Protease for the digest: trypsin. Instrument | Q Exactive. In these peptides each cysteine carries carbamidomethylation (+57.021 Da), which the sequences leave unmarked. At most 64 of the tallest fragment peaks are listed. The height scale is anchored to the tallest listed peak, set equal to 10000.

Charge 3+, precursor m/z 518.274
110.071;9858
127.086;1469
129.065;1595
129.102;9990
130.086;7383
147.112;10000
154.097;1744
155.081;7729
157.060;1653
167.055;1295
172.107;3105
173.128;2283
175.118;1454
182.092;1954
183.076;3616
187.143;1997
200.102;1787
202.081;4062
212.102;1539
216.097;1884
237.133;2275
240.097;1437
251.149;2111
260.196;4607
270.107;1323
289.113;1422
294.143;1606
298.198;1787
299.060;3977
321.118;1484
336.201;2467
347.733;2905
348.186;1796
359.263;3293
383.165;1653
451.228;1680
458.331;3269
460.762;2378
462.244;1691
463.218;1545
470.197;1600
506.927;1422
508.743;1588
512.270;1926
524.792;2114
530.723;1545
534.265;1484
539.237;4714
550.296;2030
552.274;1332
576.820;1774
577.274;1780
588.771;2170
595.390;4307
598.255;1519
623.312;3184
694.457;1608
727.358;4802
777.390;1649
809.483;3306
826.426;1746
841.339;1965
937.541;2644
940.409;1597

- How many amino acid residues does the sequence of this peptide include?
  Residue count: 14.

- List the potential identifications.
  QASNSQQDVHVVLK (0.99)

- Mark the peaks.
  immonium H: 110.071
y1-H2O: 129.102
y1-NH3: 130.086
y1: 147.112
a2: 172.107
b2-H2O: 182.092
b2-NH3: 183.076
b2: 200.102
int. SN: 202.081
int. SQ: 216.097
int. VH: 237.133
y2: 260.196
b3-NH3: 270.107
int. SNS: 289.113
y5(2+): 298.198
int. VHV: 336.201
y6(2+): 347.733
y3: 359.263
b4-H2O: 383.165
int. DVHV: 451.228
y4: 458.331
y8-NH3(2+): 460.762
b5-H2O: 470.197
parent-H2O(3+): 512.270
y9-NH3(2+): 524.792
b10-H2O(2+): 539.237
y10(2+): 576.820
b11-H2O(2+): 588.771
y5: 595.390
b6-H2O: 598.255
y6: 694.457
y7: 809.483
b8-H2O: 841.339
y8: 937.541
b9-H2O: 940.409

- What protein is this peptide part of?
  NSFL1 cofactor p47 (NSFL1C, A0A671WXW5), residues 174 to 187.

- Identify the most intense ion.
  m/z 147.112 corresponds to y1, i.e. the last residue (K), charge 1+.